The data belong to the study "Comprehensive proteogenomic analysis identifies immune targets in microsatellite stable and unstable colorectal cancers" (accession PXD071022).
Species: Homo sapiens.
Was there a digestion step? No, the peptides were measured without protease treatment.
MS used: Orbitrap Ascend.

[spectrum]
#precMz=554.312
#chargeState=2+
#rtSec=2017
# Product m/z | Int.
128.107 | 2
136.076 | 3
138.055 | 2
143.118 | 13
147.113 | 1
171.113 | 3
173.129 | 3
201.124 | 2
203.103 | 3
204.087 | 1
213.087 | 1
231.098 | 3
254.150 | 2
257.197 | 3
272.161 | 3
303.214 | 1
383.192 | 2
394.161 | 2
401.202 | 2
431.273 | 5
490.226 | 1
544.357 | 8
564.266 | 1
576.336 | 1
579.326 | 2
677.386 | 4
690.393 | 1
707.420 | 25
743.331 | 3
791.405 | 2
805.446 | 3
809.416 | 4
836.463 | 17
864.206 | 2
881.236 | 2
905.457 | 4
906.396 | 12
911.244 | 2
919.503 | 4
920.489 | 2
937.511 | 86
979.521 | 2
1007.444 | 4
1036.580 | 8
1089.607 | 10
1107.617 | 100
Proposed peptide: AVTEYIQRK (99%)
Elemental formula: C49H82N14O15 | Calculated monoisotopic mass: 1106.6084 Da | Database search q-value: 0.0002 | Source protein: Fructose-1,6-bisphosphatase 1 (FBP1, P09467) | Taxon: Homo sapiens | Observed mass: 1106.609 Da | Residues the ladder does not order: none
Fragment ions: 136.076 [imm. Y] | 143.118 [a2+] | 147.113 [y1+] | 171.113 [b2+] | 173.129 [int(VT-CO)] | 201.124 [int(VT)] | 203.103 [int(TE-CO)] | 213.087 [int(TE-H2O)] | 231.098 [int(TE)] | 254.150 [b3-H2O+] | 272.161 [b3+] | 303.214 [y2+] | 383.192 [b4-H2O+] | 394.161 [int(TEY)] | 401.202 [b4+] | 431.273 [y3+] | 544.357 [y4+] | 564.266 [b5+] | 690.393 [y5-NH3+] | 707.420 [y5+] | 836.463 [y6+] | 919.503 [y7-H2O+] | 920.489 [y7-NH3+] | 937.511 [y7+] | 1036.580 [y8+] | 1107.617 [parent+]